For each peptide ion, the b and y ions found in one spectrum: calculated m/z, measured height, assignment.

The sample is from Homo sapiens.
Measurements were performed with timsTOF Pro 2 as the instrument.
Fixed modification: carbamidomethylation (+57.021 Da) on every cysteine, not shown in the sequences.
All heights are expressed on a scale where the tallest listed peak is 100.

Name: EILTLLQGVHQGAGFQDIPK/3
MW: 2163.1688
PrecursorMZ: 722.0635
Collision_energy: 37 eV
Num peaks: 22
243.134 76 b_2
244.166 28 y_2
357.250 61 y_3
457.266 90 b_4
472.277 64 y_4
570.350 22 b_5
599.304 76 y_11++
648.838 48 y_12++
677.349 93 y_13++
741.378 81 y_14++
747.404 66 y_6
797.920 100 y_15++
804.425 18 y_7
846.957 100 b_16++
854.462 83 y_16++
904.986 76 y_17++
932.484 36 y_9
961.528 60 y_18++
1060.542 54 y_10
1104.641 42 b_10
1197.601 61 y_11
1353.691 54 y_13

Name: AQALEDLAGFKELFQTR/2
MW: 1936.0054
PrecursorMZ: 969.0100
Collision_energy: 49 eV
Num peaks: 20
271.140 100 b_3
404.225 38 y_3
513.267 20 b_5
551.294 55 y_4
628.294 23 b_6
664.378 21 y_5
741.378 26 b_7
793.420 27 y_6
812.415 35 b_8
869.436 26 b_9
921.515 26 y_7
1016.505 31 b_10
1068.584 20 y_8
1125.605 33 y_9
1196.642 21 y_10
1273.642 20 b_12
1309.726 17 y_11
1386.726 4 b_13
1424.753 4 y_12
1553.796 17 y_13

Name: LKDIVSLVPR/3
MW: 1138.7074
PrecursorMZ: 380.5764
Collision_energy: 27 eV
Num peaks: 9
272.172 59 y_2
357.213 65 b_3
371.240 36 y_3
470.297 22 b_4
484.324 100 y_4
569.366 46 b_5
571.356 89 y_5
670.425 42 y_6
769.482 70 b_7

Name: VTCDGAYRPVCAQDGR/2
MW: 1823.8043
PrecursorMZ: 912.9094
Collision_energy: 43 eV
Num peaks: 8
232.140 82 y_2
546.263 100 y_5
604.240 11 b_6
767.303 26 b_7
902.415 46 y_8
923.404 68 b_8
1279.556 12 b_11
1593.678 64 b_14

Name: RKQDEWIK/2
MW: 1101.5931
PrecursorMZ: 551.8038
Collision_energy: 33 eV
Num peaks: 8
413.262 30 b_3
446.276 35 y_3
528.289 100 b_4
575.319 28 y_4
657.331 45 b_5
690.346 33 y_5
843.411 27 b_6
956.495 29 b_7

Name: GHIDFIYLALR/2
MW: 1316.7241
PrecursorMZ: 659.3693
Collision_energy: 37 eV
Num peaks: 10
308.172 74 b_3
423.199 93 b_4
472.324 100 y_4
635.388 66 y_5
683.351 9 b_6
748.472 27 y_6
895.540 9 y_7
1010.567 74 y_8
1030.536 44 b_9
1123.651 20 y_9

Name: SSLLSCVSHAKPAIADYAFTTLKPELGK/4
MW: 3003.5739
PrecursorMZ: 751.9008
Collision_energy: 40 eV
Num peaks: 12
443.274 49 y_8++
488.271 52 b_5
543.314 54 y_5
585.800 100 b_11++
671.409 62 y_6
777.414 51 y_14++
784.493 38 y_7
869.475 28 y_16++
885.540 36 y_8
986.588 31 y_9
1133.656 30 y_10
1170.594 16 b_11